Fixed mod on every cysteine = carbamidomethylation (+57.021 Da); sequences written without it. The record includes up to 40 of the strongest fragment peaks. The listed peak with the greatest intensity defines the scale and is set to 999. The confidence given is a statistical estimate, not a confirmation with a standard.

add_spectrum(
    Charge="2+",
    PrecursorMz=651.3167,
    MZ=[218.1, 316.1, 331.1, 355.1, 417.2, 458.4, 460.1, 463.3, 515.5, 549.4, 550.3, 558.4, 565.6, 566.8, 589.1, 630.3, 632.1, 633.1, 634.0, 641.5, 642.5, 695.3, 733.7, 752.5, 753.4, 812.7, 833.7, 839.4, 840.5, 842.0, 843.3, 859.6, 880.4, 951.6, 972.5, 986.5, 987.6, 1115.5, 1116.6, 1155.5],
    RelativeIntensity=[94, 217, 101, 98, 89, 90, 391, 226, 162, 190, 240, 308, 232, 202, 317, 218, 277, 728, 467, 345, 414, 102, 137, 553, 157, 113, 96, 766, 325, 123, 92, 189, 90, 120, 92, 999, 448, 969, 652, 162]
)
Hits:
- SVEFSYEELAK, very strong, 99%
PTMs: none
Formula: C59H88N12O21
Intensity explained: 63%
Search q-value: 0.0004
Residues the ladder does not order: S1-V2, Y6-E7
Fragment assignments: y2 at 218.1 | b3 at 316.1 | y3 at 331.1 | y4 at 460.1 | b4 at 463.3 | y9-H2O 2+ at 549.4 | b5 at 550.3 | y9 2+ at 558.4 | prec-H2O 2+ at 642.5 | b6-H2O at 695.3 | y6 at 752.5 | y6 isotope at 753.4 | y7 at 839.4 | y7 isotope at 840.5 | y8 at 986.5 | y8 isotope at 987.6 | y9 at 1115.5 | y9 isotope at 1116.6 | b10 at 1155.5

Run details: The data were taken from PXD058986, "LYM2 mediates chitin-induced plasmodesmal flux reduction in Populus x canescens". The sample was prepared from Populus tremula x Populus alba. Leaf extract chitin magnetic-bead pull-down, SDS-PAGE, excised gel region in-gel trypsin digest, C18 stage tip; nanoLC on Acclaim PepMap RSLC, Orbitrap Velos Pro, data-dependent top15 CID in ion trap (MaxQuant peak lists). Recorded for this sample: strain: INRA 717-1B4; material: leaf; extract: chitin bead affinity pull-down, SDS-PAGE gel slice in-gel tryptic digest. The proteins were cleaved with trypsin. Measured on LTQ Orbitrap Velos. Low-resolution MS/MS; allow 0.5 m/z on fragment masses.